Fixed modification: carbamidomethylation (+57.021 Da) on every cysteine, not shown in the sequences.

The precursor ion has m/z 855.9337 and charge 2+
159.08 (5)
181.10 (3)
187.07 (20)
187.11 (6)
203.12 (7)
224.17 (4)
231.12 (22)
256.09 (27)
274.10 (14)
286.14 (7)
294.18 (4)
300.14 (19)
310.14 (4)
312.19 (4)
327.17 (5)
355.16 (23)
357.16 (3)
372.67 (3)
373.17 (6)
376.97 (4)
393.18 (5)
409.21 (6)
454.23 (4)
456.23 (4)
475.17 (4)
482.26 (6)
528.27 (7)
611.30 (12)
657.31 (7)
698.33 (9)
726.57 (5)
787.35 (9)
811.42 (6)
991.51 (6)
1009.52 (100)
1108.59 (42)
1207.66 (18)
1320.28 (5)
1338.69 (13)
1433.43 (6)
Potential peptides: {"GESVMVVPTLSEEEAK[Label:13C(6)]": 0.99}
Modifications: a heavy SILAC label on K16
Calculated monoisotopic mass: 1709.8489 Da
Precursor mass error: +2.3 ppm
Explained intensity: 78%
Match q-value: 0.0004
Measured neutral mass: 1709.853 Da
Fragment matches: 159.08 -> a2; 187.07 -> b2; 187.11 -> SV internal; 203.12 -> VM-28 internal; 224.17 -> y2; 231.12 -> VM internal; 256.09 -> b3-18; 274.10 -> b3; 294.18 -> PTL-18 internal; 312.19 -> PTL internal; 355.16 -> b4-18; 373.17 -> b4; 482.26 -> y4; 611.30 -> y5; 657.31 -> PTLSEE internal; 698.33 -> y6; 811.42 -> y7; 991.51 -> y9-18; 1009.52 -> y9; 1108.59 -> y10; 1207.66 -> y11; 1338.69 -> y12

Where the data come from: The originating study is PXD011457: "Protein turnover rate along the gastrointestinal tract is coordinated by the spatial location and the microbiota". Organism(s): Mus musculus. Enzyme used for proteolysis: trypsin. Fragmentation: HCD.